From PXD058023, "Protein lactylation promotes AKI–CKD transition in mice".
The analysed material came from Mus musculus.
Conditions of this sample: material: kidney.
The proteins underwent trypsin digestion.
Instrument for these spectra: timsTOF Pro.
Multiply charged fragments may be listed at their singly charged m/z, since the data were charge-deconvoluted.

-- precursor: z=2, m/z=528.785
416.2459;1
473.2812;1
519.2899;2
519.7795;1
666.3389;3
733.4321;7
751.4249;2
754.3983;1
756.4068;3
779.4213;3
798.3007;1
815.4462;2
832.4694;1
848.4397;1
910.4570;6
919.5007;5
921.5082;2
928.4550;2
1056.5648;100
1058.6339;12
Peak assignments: 519.29: y4; 733.43: y5 +K(hib); 919.50: y6 +W; 666.34: b4; 779.42: b5 +L; 910.46: b6 +M; 751.42: a5; 519.78: p-H2O++; 1056.56: p
Potential peptides:
1. HWK(hib)QLMK (90%)
Formula: C49H77N13O11S | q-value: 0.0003 | Source protein: Cytoplasmic dynein 1 heavy chain 1 (Dync1h1, Q9JHU4) | Taxon: Mus musculus | Order not shown by the fragments: none